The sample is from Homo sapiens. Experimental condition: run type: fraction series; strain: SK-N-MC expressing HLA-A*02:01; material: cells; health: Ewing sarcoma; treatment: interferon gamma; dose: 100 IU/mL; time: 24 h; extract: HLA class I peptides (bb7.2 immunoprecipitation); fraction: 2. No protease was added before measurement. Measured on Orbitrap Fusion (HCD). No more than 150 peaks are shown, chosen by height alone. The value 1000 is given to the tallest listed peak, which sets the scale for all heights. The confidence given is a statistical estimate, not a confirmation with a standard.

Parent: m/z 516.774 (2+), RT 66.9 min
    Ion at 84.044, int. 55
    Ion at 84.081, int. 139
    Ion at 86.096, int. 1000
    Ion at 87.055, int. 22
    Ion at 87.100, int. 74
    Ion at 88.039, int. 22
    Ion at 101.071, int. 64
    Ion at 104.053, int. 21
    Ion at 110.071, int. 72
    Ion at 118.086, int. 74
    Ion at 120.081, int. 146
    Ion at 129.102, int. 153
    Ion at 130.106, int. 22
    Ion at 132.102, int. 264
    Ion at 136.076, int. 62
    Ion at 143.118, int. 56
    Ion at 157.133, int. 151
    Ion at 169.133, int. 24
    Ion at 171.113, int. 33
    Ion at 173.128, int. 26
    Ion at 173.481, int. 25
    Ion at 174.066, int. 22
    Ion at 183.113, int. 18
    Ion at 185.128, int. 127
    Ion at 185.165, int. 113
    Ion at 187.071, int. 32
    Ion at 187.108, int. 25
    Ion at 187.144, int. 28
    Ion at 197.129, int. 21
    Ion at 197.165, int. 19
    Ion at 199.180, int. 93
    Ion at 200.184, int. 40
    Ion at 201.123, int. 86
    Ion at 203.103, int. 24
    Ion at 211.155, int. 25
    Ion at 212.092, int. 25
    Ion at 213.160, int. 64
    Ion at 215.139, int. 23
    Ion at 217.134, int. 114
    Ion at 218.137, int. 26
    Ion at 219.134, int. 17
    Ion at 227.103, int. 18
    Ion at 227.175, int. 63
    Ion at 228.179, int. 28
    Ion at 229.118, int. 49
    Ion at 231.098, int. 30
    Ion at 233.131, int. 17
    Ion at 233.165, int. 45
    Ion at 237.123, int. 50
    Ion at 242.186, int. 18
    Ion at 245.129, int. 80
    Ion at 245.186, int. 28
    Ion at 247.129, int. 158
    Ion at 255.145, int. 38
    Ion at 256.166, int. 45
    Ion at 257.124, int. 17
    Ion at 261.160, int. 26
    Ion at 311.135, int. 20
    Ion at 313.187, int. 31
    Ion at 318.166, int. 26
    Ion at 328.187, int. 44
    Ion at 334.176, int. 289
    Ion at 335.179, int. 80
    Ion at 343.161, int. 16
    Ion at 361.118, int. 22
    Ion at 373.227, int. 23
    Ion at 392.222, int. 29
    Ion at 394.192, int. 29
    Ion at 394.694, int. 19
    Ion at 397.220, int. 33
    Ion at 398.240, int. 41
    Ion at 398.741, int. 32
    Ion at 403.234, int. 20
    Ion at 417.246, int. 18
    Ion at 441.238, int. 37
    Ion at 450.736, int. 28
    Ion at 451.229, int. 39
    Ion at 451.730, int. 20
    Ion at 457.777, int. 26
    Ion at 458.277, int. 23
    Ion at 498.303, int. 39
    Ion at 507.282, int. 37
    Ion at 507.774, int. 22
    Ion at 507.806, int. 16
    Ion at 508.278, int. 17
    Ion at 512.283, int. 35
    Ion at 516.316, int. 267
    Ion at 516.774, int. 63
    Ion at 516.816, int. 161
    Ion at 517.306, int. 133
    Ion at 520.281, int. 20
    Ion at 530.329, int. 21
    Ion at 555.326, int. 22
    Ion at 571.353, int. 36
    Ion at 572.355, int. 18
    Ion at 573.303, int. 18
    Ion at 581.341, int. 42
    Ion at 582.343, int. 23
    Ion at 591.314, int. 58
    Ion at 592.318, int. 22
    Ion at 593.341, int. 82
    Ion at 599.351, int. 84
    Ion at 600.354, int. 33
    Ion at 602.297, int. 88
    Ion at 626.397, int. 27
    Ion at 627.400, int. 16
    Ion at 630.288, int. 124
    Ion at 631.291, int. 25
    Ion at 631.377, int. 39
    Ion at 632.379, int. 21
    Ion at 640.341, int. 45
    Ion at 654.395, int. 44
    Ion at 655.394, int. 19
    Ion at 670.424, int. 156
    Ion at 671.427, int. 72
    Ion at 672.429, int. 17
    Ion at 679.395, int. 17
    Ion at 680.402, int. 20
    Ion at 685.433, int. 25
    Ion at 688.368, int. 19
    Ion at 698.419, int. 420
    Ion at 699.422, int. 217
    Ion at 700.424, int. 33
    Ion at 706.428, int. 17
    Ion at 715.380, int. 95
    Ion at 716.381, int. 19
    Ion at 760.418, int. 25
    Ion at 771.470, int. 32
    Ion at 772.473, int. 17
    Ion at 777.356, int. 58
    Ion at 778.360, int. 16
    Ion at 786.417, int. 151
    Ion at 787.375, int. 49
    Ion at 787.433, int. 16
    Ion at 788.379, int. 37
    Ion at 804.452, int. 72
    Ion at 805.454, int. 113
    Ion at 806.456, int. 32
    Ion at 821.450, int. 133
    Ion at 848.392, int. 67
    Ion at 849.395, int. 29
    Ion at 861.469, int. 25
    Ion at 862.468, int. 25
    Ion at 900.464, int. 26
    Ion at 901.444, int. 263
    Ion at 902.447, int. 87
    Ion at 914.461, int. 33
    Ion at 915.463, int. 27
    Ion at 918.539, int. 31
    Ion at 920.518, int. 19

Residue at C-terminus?
The residue is leucine or isoleucine (L/I).

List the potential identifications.
1. KLMNDIADI (prob. 99%)

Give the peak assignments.
y1 +I 132.102 | y2 +D 247.129 | y3 +A 318.166 | b2 +KL 242.186 | b3 +M 373.227 | b5 +ND 602.297 | b6 +I 715.380 | b7 +A 786.417 | b8 +D 901.444 | b8++ 451.229 | y2-H2O 229.118 | precursor-H2O++ 507.774 | precursor++ 516.774 | int. NDI 343.161 | int. MND 361.118 | K-NH3 immonium 84.081 | L/I immonium 86.096 | N immonium 87.055 | D immonium 88.039 | M immonium 104.053 | L/I immonium isotope 87.100 | b8++ isotope 451.730 | precursor-H2O++ isotope 508.278 | b6 isotope 716.381 | b8 isotope 902.447

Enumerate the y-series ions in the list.
y1, y2 and y3.

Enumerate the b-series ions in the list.
b2, b3, b5, b6, b7 and b8.

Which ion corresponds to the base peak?
m/z 86.096 is L/I immonium: the immonium ion of leucine or isoleucine.

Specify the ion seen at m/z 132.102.
What appears at m/z 132.102 is y1, namely the last residue (I), charge 1+.